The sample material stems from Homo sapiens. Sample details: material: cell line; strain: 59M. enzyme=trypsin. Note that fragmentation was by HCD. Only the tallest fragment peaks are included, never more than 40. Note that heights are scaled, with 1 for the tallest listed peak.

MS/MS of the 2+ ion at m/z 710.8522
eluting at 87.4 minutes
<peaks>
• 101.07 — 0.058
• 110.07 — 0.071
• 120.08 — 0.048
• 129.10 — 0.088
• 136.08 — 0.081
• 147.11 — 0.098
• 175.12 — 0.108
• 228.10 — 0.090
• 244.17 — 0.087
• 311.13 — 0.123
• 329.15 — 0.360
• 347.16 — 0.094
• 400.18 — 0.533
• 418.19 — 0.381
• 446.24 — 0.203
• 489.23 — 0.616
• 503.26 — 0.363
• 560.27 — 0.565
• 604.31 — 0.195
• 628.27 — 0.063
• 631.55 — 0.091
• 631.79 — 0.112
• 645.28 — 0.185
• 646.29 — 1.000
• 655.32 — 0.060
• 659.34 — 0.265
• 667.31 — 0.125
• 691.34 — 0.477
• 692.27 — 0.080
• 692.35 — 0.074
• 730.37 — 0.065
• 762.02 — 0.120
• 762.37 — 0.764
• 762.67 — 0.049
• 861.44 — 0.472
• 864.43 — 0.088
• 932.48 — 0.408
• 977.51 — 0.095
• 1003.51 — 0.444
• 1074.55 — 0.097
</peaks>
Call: (+43.01)-TTTAAAVASTGPSSR
Match confidence: firm, 99%
Calculated monoisotopic mass: 1419.6954 Da
Intensity explained: 70%
Bonds covered: 10 of 14
Protein: Microtubule-associated protein 4 (MAP4, P27816)
Residues: 810-824
Fragment matches: y1 (175.12), b2-H2O (228.10), b3-H2O (329.15), b3 (347.16), b4-H2O (400.18), b4 (418.19), y4 (446.24), b5 (489.23), y5 (503.26), b6 (560.27), y6 (604.31), b7 (659.34), y7 (691.34), b8 (730.37), y8 (762.37), y9 (861.44), y10 (932.48), y11 (1003.51), y12 (1074.55)